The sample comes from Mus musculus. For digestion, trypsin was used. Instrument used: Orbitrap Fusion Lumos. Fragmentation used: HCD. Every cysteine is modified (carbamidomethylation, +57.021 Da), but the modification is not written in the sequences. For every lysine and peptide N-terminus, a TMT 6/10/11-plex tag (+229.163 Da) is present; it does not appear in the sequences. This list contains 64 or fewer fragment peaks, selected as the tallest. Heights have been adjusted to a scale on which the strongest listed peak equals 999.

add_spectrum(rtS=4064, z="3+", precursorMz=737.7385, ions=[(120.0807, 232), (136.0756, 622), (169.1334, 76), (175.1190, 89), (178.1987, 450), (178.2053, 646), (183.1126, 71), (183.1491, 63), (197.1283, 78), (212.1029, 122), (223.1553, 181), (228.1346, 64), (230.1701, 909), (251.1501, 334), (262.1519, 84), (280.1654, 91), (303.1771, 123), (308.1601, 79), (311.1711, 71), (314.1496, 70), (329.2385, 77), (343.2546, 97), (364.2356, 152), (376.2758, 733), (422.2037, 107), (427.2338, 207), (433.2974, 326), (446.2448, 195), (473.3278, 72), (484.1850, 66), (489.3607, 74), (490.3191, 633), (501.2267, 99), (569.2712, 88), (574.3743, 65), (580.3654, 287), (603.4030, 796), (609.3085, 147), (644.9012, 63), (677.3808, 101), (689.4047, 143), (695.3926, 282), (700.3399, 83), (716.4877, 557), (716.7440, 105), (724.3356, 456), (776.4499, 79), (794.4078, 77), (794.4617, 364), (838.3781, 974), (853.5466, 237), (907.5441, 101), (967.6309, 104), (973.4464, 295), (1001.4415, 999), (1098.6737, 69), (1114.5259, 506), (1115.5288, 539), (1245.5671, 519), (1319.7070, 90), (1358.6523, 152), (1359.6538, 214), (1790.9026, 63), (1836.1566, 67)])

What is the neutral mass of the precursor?
The m/z less the proton mass (1.00728), all multiplied by 3, is 2210.194 Da.

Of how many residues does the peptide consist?
Residues: 14.

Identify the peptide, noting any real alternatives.
TDYDNYIMIHLINK (very likely, 90%)

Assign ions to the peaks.
mz,ion
1001.4415,b6
838.3781,b5
230.1701,cleaved tag
603.4030,y3
376.2758,y1
490.3191,y2
136.0756,Y immonium
716.4877,y4
1115.5288,b7 isotope
1245.5671,b8
1114.5259,b7
724.3356,b4
251.1501,int(IH)
973.4464,a6
853.5466,y5
1359.6538,b9 isotope
446.2448,b2
223.1553,int(IH-28)
1358.6523,b9
364.2356,int(IHL)
609.3085,b3
228.1346,int(IN)

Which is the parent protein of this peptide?
Major urinary protein 20 (Mup20, Q5FW60), residues 114 to 127; the same sequence is also encoded elsewhere (other genes: 1).

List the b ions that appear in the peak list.
b2, b3, b4, b5, b6, b7, b8 and b9.